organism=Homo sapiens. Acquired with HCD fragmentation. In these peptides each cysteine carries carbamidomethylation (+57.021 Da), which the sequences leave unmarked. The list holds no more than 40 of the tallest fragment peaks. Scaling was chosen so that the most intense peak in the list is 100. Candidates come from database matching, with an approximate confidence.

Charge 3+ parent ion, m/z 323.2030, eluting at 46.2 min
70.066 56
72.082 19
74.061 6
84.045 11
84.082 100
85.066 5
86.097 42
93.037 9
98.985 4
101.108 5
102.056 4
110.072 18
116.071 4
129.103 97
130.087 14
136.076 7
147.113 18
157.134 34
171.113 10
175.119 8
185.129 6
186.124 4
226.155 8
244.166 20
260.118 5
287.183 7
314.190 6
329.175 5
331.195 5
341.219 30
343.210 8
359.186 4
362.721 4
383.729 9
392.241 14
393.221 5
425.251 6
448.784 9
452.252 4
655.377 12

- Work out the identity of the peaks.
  [(84.082, "immonium K-NH3"), (129.103, "y1-H2O"), (70.066, "immonium P"), (86.097, "immonium L/I"), (157.134, "a2"), (341.219, "y3"), (244.166, "y2"), (147.113, "y1"), (392.241, "y7++"), (130.087, "y1-NH3"), (655.377, "y6"), (84.045, "immonium E-H2O"), (171.113, "y3++"), (448.784, "y8++"), (383.729, "y7-NH3++"), (226.155, "y2-H2O"), (74.061, "y1++"), (185.129, "b2"), (101.108, "immonium K"), (452.252, "y4-H2O"), (102.056, "immonium E"), (186.124, "int KG"), (362.721, "b7++")]

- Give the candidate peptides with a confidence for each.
  ALKGKEPPK
Assignment confidence: high, 99%

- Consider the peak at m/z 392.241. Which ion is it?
  m/z: 392.241 | Ion: y7++ | Description: the last 7 residues (KGKEPPK), charge 2+

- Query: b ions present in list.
  b2 and b7.

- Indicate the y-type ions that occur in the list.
  y1, y2, y3, y6, y7 and y8.